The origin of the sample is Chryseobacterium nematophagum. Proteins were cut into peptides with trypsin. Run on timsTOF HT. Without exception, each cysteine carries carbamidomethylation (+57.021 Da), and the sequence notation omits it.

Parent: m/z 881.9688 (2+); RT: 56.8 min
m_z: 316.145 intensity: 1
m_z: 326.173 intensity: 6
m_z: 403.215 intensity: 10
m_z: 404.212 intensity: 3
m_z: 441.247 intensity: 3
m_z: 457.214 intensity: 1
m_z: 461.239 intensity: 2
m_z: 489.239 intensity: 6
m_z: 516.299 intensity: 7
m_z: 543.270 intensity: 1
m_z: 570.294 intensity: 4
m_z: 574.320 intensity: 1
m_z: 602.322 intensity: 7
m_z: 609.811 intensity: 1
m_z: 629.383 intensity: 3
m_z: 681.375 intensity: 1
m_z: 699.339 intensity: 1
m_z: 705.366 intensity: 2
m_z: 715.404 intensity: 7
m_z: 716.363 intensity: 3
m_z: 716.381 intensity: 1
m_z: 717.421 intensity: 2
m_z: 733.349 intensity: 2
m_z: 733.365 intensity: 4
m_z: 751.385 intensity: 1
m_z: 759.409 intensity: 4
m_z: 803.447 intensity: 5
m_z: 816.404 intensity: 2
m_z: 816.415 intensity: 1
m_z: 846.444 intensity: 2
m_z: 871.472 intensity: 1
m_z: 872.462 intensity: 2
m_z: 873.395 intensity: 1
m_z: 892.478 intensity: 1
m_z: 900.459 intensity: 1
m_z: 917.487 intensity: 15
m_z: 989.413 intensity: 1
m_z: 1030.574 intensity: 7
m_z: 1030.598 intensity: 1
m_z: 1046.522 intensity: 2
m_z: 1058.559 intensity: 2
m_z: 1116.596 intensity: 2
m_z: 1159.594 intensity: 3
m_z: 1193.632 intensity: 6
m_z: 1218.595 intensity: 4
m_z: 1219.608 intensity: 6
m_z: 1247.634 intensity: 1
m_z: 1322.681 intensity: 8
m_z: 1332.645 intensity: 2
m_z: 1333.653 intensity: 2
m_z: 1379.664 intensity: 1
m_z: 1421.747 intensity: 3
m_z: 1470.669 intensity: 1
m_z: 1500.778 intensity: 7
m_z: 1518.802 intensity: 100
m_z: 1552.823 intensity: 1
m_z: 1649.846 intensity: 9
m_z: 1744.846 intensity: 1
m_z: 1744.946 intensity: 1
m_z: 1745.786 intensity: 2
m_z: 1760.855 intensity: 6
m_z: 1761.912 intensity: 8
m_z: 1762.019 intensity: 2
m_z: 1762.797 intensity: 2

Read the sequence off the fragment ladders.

The 2+ precursor at m/z 881.9688 corresponds to a neutral mass of 1761.923 Da.

Reading the y ions from the C-terminus, with water plus a proton (19.018) as the start:
y? 403.215: +384.197 = a stretch that the mass alone does not identify
y? 516.299: +113.084 = L/I
y? 629.383: +113.084 = L/I
y? 803.447: +174.064 = possibly S + S
y? 917.487: +114.040 = N
y? 1030.574: +113.087 = L/I
y? 1193.632: +163.058 = Y
y? 1322.681: +129.049 = E
y? 1421.747: +99.066 = V
y? 1518.802: +97.055 = P
y? 1649.846: +131.044 = M
MH+ exceeds the last y ion by 113.08, corresponding to L/I

The b series is read from the N-terminus and starts from a proton (1.007):
b? 570.294: +569.287 = a stretch that the mass alone does not identify
b? 733.365: +163.071 = Y
b? 846.444: +113.079 = L/I
b? 1247.634: +401.190 = a stretch that the mass alone does not identify

Reading, N- to C-terminus: LMPVEYLN<174.064>LL<384.197> (unresolved stretches are given as masses). Each L may be isoleucine.

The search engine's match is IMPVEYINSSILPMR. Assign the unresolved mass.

- SS: calculated 174.064, observed 174.064
- PMR: calculated 384.194, observed 384.197
Calculated mass 1761.916 Da; observed 1761.923 Da.

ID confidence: high
Explained peaks: 326.173 [internal-PVE] | 403.215 [y3] | 457.214 [internal-MPVE] | 489.239 [internal-PVEY] | 516.299 [y4] | 570.294 [b5] | 602.322 [internal-PVEYI] | 629.383 [y5] | 705.366 [a6] | 716.363 [internal-PVEYIN] | 733.365 [b6] | 751.385 [y13-NH3^2] | 803.447 [y7] | 816.415 [y14-H2O^2] | 846.444 [b7] | 900.459 [y8-NH3] | 917.487 [y8] | 1030.574 [y9] | 1193.632 [y10] | 1247.634 [b11] | 1322.681 [y11] | 1421.747 [y12] | 1500.778 [y13-H2O] | 1518.802 [y13] | 1649.846 [y14]